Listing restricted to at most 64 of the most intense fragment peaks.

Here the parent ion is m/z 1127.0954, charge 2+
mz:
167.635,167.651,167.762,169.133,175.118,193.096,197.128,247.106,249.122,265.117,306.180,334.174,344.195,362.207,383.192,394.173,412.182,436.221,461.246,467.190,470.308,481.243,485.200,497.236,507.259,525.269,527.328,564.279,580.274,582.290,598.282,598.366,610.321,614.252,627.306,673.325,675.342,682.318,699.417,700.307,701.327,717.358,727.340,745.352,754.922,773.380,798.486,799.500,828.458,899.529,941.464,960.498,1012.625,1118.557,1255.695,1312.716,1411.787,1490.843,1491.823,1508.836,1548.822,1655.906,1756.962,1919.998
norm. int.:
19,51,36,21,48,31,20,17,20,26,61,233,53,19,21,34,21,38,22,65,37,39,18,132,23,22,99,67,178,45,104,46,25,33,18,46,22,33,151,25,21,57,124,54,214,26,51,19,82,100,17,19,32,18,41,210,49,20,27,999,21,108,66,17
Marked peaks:
175.118,y1
470.308,y4
527.328,y5
598.366,y6
699.417,y7
798.486,y8
899.529,y9
1255.695,y12
1312.716,y13
1411.787,y14
1508.836,y15
754.922,y15++
1655.906,y16
828.458,y16++
1756.962,y17
1919.998,y18
334.174,b2
497.236,b3
598.282,b4
745.352,b5
941.464,b7
1491.823,y15-NH3
580.274,b4-H2O
727.340,b5-H2O
306.180,a2
717.358,a5
169.133,internal PV-CO
197.128,internal PV
247.106,internal YT-H2O
249.122,internal TF
265.117,internal YT
344.195,internal FPV
383.192,internal PVGE
394.173,internal YTF-H2O
412.182,internal YTF
610.321,internal PVGENL
Ranking:
  [Carbamidomethyl]-LYYTFPVGENLTVTAGPVVR (confidence 0.65)

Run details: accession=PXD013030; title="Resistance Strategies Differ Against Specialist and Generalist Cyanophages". Conditions of this sample: organism: Synechococcus; treatment: cyanophage infection. The digest was prepared with trypsin. Acquisition details: instrument Q Exactive, fragmentation HCD.